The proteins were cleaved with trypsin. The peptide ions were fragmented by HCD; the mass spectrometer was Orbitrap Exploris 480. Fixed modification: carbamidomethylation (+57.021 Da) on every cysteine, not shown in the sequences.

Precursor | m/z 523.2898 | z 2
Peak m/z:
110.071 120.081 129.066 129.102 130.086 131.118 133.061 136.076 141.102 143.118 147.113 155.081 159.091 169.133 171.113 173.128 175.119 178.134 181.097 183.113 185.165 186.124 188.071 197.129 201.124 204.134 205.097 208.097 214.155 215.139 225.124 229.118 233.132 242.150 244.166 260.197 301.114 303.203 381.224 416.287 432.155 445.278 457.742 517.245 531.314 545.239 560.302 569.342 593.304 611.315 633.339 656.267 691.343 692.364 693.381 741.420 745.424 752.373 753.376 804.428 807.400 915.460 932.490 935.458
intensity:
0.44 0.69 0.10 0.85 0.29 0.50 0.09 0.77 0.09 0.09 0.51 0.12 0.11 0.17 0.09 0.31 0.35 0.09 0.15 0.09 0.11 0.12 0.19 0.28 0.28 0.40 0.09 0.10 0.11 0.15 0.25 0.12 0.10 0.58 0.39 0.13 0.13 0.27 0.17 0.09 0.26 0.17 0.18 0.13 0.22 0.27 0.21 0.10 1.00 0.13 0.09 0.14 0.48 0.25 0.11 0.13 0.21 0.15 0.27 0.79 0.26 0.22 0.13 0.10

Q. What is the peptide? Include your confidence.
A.
#1 IQIMDNAIK - 0.99

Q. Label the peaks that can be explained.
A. 129.10 y1-H2O, 804.43 y7, 242.15 b2, 147.11 y1, 691.34 y6, 130.09 y1-NH3, 432.16 internal MDNA, 225.12 b2-NH3, 915.46 y8-NH3, 560.30 y5, 457.74 y8-H2O++, 445.28 y4, 301.11 internal DNA, 260.20 y2, 932.49 y8, 214.16 a2

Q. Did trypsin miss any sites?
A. Zero.

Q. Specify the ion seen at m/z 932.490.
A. Ion: y8. m/z: 932.490. Corresponds to the last 8 residues (QIMDNAIK), charge 1+.

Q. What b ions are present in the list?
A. b2.